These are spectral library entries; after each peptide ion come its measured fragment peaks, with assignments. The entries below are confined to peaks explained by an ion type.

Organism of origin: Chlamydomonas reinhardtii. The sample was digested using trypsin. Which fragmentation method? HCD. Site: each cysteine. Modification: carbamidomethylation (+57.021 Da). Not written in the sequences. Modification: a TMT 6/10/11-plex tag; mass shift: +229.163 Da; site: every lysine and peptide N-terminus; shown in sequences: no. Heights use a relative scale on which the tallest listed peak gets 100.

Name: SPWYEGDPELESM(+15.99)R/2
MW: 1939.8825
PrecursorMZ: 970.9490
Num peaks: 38
112.087 2 immonium R-NH3
158.092 3 y(1)-NH3
159.091 2 immonium W
175.118 9 y(1)
230.169 28 intact tag
258.155 2 y(2)-CH4SO
289.206 15 a(1)
317.201 29 b(1)
340.185 2 PEL internal
345.187 8 y(3)-CH4SO
409.185 2 y(3)
447.201 2 PWY internal
465.160 2 YEGD internal
469.228 3 PELE internal
474.228 2 y(4)-CH4SO
572.337 6 a(3)
576.243 1 PWYE internal
587.313 9 y(5)-CH4SO
600.332 9 b(3)
735.402 5 a(4)
748.292 5 PWYEGD internal
763.395 8 b(4)
813.407 100 y(7)-CH4SO
864.441 2 a(5)
877.405 9 y(7)
892.437 8 b(5)
938.946 35 p-CH4SO^2
949.457 3 b(6)
985.455 7 y(9)-CH4SO
1046.473 2 b(7)-H2O
1064.485 43 b(7)
1114.496 5 y(10)-CH4SO
1277.560 6 y(11)-CH4SO
1290.579 5 b(9)
1403.665 2 b(10)
1463.639 3 y(12)-CH4SO
1532.703 2 b(11)
1560.691 15 y(13)-CH4SO
Probability: 99%